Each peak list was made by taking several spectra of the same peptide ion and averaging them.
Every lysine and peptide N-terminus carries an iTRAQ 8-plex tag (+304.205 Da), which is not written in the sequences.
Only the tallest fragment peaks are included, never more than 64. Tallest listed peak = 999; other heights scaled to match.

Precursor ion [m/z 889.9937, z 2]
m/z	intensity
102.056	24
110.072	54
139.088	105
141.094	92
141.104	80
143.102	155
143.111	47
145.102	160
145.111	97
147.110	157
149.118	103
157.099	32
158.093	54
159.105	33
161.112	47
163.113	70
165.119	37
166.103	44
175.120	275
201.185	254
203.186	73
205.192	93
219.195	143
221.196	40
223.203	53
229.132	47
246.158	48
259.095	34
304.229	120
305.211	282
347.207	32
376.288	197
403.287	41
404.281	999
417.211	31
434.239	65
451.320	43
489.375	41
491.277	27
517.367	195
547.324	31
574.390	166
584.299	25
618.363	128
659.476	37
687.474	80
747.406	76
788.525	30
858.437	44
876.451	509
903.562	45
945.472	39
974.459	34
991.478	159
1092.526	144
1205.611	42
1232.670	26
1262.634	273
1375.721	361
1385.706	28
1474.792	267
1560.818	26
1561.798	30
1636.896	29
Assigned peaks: y1 +R = 175.120 | y2 +A = 246.158 | y3 +T = 347.207 | y4 +S = 434.239 | y5 +I = 547.324 | y6 +A = 618.363 | y7 +E = 747.406 | y8 +E = 876.451 | y9 +N[Deamidated] = 991.478 | y10 +T = 1092.526 | y11 +I = 1205.611 | y12 +G = 1262.634 | y13 +I = 1375.721 | b1 +V = 404.281 | b2 +I = 517.367 | b3 +G = 574.390 | b4 +I = 687.474 | b5 +T = 788.525 | b9 = 1232.670 | y1-NH3 = 158.093 | y2-NH3 = 229.132 | y4-NH3 = 417.211 | y8-H2O = 858.437 | y9-NH3 = 974.459 | a1 = 376.288 | a2 = 489.375 | a4 = 659.476 | EE internal = 259.095 | imm E = 102.056 | tag ion = 305.211
Ranked matches:
1. VIGITN[Deamidated]EEAISTAR (0.99)
Chemical formula: C69[13C]7H131N20[15N]O27
Share of listed intensity explained: 62%
From protein: Cysteine synthase A (cysK, P0ABK5)
Residues: 247-260
Organism: Escherichia coli
Residues whose order the peaks leave open: none

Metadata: organism=Escherichia coli. Fragmentation by HCD.